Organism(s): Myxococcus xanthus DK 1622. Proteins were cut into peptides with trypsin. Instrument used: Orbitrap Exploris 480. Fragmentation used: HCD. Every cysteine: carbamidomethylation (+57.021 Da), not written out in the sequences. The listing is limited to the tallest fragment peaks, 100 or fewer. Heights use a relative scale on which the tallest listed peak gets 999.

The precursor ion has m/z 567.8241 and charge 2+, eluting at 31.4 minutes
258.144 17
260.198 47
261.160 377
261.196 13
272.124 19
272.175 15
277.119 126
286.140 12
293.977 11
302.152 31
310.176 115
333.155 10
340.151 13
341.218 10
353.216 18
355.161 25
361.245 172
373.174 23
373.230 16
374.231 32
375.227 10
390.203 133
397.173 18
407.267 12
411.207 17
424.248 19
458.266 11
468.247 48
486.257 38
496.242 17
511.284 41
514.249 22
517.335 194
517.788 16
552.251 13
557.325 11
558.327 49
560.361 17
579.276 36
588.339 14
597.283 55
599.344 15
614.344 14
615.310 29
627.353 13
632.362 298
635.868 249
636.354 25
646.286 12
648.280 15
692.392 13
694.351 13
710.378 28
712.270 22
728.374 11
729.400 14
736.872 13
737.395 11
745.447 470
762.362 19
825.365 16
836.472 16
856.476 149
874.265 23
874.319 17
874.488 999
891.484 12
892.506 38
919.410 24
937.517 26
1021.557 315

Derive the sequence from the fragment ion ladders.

For precursor m/z 567.8241 and charge 2+: neutral mass 1133.634 Da.

y series from the C-terminal end, starting value H2O + H+ (19.018):
y2 260.198: +241.180 = a gap consistent with K + L/I
y3 361.245: +101.047 = T
y 517.335: +156.090 = a gap consistent with R, or G + V
y 632.362: +115.027 = D
y 745.447: +113.085 = L/I
y 874.488: +129.041 = E
y 1021.557: +147.069 = F
Delta mass, final y ion to intact peptide (MH+): 113.08 = L/I

b ions: N-terminus first, starting mass one proton (1.007):
b2 261.160: +260.153 = a gap consistent with F + L/I
b3 390.203: +129.043 = E

These steps get as far as LFELD<156.090>T<241.180>, leaving the gaps open. Read L as L or I.

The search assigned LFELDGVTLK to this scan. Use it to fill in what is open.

Gap 156.090 -> GV (156.090)
Gap 241.180 -> LK (241.179)
Calculated mass 1133.633 Da; observed 1133.634 Da.

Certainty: 99%
Fragment annotation: y8 (874.49), y7 (745.45), b2 (261.16), y9 (1021.56), y6 (632.36), y5 (517.34), y3 (361.25), y8-H2O (856.48), b3 (390.20), internal FE (277.12), y2 (260.20), y9²⁺ (511.28), internal DGVT (373.17), internal DGV (272.12), internal GVT (258.14), y7²⁺ (373.23), internal LDG (286.14)